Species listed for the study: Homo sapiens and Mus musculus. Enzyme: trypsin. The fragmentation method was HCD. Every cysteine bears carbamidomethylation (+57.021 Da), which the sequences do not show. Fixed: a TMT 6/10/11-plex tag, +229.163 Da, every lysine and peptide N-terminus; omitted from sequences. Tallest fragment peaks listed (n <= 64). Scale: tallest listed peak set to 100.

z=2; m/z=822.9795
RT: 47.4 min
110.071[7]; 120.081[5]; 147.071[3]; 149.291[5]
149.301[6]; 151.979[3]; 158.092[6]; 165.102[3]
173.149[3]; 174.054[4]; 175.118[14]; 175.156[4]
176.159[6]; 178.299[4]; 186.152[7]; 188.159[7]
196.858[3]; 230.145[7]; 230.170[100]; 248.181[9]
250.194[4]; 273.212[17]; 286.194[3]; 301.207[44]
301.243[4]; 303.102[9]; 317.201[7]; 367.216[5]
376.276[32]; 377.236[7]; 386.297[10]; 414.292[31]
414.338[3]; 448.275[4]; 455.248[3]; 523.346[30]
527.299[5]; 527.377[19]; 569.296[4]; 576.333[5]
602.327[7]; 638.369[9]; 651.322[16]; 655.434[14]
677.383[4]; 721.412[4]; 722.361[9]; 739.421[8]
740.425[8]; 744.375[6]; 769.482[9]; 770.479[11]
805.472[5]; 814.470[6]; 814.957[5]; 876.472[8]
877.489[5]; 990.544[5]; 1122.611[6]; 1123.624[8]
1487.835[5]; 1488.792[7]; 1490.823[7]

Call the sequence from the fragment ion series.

At charge 2+, a precursor m/z of 822.9795 gives a neutral mass of 1643.944 Da.

y series read C-terminus first; origin at water plus a proton (19.018):
y1 376.276: +357.258 = K(+229.16)
y2 523.346: +147.070 = F
y3 638.369: +115.023 = D
y4 739.421: +101.052 = T
y5 876.472: +137.051 = H
Difference between MH+ and the last y ion: 768.48 = a gap (residues unknown)

b ions: N-terminus first, starting mass one proton (1.007):
b1 301.207: +300.200 = A with the terminal +229.16
b2 414.292: +113.085 = L/I
b3 527.377: +113.085 = L/I
b4 655.434: +128.057 = Q
b5 769.482: +114.048 = N
b ion 1122.611: +353.129 = a gap (residues unknown)
Step from the last b ion to MH+ less water: 504.33 = a gap, perhaps F + K(+229.16)

AILQNHTDFK matches; calculated mass 1643.940 Da. The masses do not tell L from I, so that choice is not read from the ladders.

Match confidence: secure, 99%
Interpreted peaks: 230.170 cleaved tag | 301.207 b1 | 376.276 y1 | 414.292 b2 | 523.346 y2 | 527.377 b3 | 273.212 a1 | 655.434 b4 | 386.297 a2 | 638.369 y3 | 769.482 b5 | 739.421 y4 | 1123.624 b8 13C | 876.472 y5 | 110.071 imm. H | 1122.611 b8 | 814.470 p-NH3++ | 120.081 imm. F | 721.412 y4-H2O